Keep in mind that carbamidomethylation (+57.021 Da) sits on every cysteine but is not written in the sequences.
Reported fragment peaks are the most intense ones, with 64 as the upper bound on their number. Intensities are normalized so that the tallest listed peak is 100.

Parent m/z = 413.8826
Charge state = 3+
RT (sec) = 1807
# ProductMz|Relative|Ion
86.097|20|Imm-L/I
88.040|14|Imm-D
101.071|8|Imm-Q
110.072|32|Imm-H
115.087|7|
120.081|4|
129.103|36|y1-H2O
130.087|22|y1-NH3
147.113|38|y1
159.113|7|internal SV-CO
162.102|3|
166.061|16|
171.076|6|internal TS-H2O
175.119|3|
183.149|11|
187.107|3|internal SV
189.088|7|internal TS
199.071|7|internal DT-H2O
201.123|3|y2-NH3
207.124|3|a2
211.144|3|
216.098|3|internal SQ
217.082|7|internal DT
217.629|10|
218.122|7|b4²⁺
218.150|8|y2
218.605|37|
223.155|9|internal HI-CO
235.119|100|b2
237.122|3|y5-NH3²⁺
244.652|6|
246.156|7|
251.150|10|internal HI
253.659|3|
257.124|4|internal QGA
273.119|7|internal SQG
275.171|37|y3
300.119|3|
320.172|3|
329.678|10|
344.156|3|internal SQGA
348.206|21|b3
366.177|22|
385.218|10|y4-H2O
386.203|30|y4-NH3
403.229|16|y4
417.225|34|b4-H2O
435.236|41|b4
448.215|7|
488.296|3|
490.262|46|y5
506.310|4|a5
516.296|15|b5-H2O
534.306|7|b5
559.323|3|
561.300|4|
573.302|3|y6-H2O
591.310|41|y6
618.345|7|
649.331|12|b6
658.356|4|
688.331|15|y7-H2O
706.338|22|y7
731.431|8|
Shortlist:
  PHISVDTSQGAK, 99%
PTMs: none; Chemical formula: C52H86N16O19; Theoretical neutral mass: 1238.6255 Da; Precursor error: +0.4 ppm; Matched intensity: 80%; Bond coverage: 10 of 11; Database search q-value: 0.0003; Protein: Endoplasmic reticulum chaperone BiP (Hsc70-3, P29844); Location: 127-138; Measured neutral mass: 1238.626 Da; Order not fixed by the main ion series: P1-H2

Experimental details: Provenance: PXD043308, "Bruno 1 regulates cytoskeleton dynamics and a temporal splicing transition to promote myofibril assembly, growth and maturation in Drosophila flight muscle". organism=Drosophila melanogaster. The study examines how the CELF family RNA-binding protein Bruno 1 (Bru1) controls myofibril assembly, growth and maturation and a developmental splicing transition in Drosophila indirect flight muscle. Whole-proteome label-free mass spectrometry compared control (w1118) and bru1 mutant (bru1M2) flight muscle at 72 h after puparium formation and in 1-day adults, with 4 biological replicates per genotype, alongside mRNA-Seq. Proteolysis: trypsin. Spectra from Q Exactive HF, fragmentation method HCD.